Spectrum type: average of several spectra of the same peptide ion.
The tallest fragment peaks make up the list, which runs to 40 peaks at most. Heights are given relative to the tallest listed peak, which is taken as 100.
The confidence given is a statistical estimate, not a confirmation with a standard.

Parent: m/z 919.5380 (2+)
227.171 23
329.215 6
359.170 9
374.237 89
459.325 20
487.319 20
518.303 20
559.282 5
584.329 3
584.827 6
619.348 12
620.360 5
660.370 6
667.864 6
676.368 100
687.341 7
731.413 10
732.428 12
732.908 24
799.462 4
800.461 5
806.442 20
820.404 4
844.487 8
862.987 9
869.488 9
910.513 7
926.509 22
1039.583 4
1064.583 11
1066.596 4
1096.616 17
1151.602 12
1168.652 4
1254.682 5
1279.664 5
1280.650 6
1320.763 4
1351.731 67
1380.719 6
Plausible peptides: {"ILFIPSAGIGHLTPVFR": 0.99}
Modifications: none
What each peak is: 518.303 (y4), 619.348 (y5), 732.428 (y6), 869.488 (y7), 926.509 (y8), 1039.583 (y9), 1096.616 (y10), 584.329 (y11++), 1254.682 (y12), 1351.731 (y13), 676.368 (y13++), 732.908 (y14++), 806.442 (y15++), 862.987 (y16++), 227.171 (b2), 374.237 (b3), 487.319 (b4), 799.462 (b8), 1320.763 (b13), 667.864 (y13-NH3++), 459.325 (a4), 910.513 (precursor-H2O++), 620.360 (y5 isotope)

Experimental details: This one is from Zea mays. Precursor fragmentation: CID.